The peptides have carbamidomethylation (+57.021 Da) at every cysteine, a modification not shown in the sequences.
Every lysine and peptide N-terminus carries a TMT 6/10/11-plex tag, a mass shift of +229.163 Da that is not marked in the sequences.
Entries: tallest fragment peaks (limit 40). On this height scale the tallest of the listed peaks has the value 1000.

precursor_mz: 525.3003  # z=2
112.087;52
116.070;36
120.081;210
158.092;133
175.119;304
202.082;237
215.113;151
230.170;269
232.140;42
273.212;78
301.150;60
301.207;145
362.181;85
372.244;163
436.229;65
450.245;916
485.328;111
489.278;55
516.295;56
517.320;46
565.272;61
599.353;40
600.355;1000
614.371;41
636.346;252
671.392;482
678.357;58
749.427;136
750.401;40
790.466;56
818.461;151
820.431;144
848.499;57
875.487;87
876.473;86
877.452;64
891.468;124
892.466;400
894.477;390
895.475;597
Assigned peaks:
175.119	y1
232.140	y2
450.245	y4
565.272	y5
678.357	y6
301.207	b1
372.244	b2
485.328	b3
600.355	b4
671.392	b5
818.461	b6
875.487	b7
158.092	y1-NH3
215.113	y2-NH3
362.181	y3-NH3
273.212	a1
790.466	a6
516.295	parent-H2O++
112.087	Imm-R-NH3
120.081	Imm-F
230.170	tag ion
First choice: AAIDAFGR
Posterior probability: 0.99
PTMs: only the fixed ones | Calculated monoisotopic mass: 1048.5868 Da | Bonds covered: 7 of 7 | From protein: Peroxisomal hydratase-dehydrogenase-epimerase (CTHT_0039010, G0S3V4) | Organism: Chaetomium thermophilum | Precursor neutral mass: 1048.586 Da | Residues whose order the peaks leave open: none

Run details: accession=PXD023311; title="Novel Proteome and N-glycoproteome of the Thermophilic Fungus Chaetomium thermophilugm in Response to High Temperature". The sample was taken from Thermochaetoides thermophila. The protease here was trypsin. Spectra were recorded on Q Exactive Plus using HCD fragmentation.